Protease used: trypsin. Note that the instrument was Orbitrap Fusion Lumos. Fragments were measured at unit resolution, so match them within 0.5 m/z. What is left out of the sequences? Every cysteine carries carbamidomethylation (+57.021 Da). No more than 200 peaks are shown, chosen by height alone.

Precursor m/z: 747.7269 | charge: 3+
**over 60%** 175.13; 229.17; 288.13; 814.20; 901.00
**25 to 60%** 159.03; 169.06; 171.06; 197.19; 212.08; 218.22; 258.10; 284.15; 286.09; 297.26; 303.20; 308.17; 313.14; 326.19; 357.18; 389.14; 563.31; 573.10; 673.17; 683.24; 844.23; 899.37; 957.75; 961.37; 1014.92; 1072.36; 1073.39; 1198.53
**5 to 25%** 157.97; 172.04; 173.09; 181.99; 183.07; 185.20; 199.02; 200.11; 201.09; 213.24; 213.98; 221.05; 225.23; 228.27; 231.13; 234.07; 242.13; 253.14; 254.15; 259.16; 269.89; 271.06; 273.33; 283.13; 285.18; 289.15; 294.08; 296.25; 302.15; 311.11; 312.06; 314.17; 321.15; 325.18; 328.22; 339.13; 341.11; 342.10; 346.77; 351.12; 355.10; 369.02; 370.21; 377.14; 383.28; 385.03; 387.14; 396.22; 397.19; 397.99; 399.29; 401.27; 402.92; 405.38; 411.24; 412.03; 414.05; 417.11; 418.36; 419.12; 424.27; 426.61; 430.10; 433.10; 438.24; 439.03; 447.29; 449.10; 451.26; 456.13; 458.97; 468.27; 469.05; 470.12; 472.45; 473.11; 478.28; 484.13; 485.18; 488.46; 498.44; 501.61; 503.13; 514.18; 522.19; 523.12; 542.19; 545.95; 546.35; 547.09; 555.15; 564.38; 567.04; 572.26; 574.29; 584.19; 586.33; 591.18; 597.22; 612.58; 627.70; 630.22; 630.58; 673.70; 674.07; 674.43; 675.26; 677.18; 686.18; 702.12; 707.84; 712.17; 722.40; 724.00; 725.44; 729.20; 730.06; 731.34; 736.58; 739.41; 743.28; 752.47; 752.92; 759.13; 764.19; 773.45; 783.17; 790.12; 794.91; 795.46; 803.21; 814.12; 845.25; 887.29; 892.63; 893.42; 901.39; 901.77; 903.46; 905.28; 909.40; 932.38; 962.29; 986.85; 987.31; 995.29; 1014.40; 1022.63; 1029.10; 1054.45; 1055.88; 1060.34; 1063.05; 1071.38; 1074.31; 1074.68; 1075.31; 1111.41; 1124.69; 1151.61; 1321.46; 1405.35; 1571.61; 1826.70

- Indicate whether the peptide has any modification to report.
  No.

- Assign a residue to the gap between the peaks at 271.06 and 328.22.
  The difference is 57.16, which corresponds to glycine (G), residue mass 57.02.

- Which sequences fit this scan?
  VNGGLLVQDRDLGMVGAEELR
ID confidence: confident

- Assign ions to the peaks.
  175.13 = y(1); 288.13 = y(2); 417.11 = y(3); 546.35 = y(4); 674.43 = y(6); 773.45 = y(7); 961.37 = y(9); 1074.68 = y(10); 673.17 = y(12)++; 794.91 = y(14)++; 844.23 = y(15)++; 563.31 = y(15)+++; 901.00 = y(16)++; 957.75 = y(17)++; 1014.92 = y(19)++; 213.98 = b(2); 271.06 = b(3); 328.22 = b(4); 197.19 = b(2)-NH3; 962.29 = y(9) M+1

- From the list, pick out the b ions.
  b2, b3 and b4.

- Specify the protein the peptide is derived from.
  Bifunctional purine biosynthesis protein PurH (purH, Q8X611), residues 382 to 402.